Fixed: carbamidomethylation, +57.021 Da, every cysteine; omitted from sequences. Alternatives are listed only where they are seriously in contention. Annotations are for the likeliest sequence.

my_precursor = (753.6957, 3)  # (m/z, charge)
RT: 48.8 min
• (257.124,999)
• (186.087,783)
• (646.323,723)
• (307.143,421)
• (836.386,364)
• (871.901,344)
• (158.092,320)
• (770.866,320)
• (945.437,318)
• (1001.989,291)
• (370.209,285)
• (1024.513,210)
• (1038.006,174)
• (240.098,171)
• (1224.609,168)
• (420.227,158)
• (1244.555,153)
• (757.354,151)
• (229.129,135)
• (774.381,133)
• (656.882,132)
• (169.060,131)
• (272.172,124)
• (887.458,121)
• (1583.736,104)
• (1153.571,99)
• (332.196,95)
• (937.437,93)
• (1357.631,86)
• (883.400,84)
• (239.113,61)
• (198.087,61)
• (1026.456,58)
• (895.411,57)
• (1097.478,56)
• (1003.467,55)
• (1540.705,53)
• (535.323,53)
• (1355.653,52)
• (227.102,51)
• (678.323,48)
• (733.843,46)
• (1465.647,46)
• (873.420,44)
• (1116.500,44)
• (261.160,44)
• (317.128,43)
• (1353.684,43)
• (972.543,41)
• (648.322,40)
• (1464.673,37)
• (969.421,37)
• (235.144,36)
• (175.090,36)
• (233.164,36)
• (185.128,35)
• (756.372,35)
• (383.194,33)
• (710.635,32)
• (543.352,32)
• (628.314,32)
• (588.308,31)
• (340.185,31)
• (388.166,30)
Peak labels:
  257.124 b3
  186.087 b2
  646.323 y5
  307.143 y2
  836.386 y14²⁺
  871.901 y15²⁺
  158.092 a2
  770.866 y13²⁺
  945.437 y16²⁺
  1001.989 y17²⁺
  370.209 b4
  1024.513 y8
  240.098 b3-NH3
  1224.609 y10
  420.227 y3
  757.354 y6-NH3
  229.129 a3
  774.381 y6
  169.060 b2-NH3
  887.458 y7
  1153.571 y9
  332.196 ALF internal
  239.113 b3-H2O
  1540.705 y13
  1355.653 y11
  227.102 PE internal
  678.323 y11²⁺
  733.843 y12-NH3²⁺
  261.160 LF internal
  317.128 MGQ internal
  233.164 LF-CO internal
  185.128 AL internal
  756.372 y6-H2O
  628.314 y5-H2O
  588.308 b6
  340.185 PEI internal
  388.166 AMGQ internal
Rank 1: NAALFAMGQMAEHLQPEICK, near certain
PTMs: only the fixed ones | Theoretical neutral mass: 2258.0646 Da | Error: +0.3 ppm | Explained intensity: 80% | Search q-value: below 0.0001 | Protein's organism: Nezara viridula | Residues whose order the peaks leave open: N1-A2, G8-Q9, P16-E17, C19-K20

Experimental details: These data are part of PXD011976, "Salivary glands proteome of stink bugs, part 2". The material is from Nezara viridula. Recorded for this sample: material: salivary glands; sex and stage: mature female; extract: soluble protein extract, trypsin digest. Protein cleavage by trypsin. Data acquired on Q Exactive Plus.